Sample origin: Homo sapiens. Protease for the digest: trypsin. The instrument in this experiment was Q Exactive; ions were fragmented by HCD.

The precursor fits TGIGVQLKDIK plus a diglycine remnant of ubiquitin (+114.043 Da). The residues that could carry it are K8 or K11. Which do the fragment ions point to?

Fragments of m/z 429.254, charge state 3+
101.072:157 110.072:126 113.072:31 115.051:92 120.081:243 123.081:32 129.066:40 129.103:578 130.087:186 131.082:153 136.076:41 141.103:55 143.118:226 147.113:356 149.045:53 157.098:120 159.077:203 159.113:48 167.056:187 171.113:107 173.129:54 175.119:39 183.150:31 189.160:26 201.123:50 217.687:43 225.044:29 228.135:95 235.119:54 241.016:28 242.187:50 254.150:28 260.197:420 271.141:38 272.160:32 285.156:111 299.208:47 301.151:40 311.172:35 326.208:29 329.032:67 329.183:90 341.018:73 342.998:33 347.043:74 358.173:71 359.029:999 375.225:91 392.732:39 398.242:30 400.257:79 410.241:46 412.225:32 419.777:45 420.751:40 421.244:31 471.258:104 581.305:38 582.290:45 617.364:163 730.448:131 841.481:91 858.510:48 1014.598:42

TGIGVQLK(gg)DIK, with K8 as the site. ion(s): y1 at 147.113, y2 at 260.197 and y3 at 375.225 | fits: K8 | does not fit: K11.

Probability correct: 0.99
Annotation:
y1-H2O	129.103
y2	260.197
y1	147.113
b2	159.077
y1-NH3	130.087
y4	617.364
Imm-Q	101.072
a2	131.082
y5	730.448
internal GVQ	285.156
internal LK(gg)D	471.258
internal GIG	228.135
y6-NH3	841.481
y3	375.225
b4	329.183
y2-H2O	242.187
y6	858.510
b5-H2O	410.241
y8	1014.598
y6-H2O++	420.751
b4-H2O	311.172
b3	272.160
y6-NH3++	421.244
internal IGVQ	398.242
b3-H2O	254.150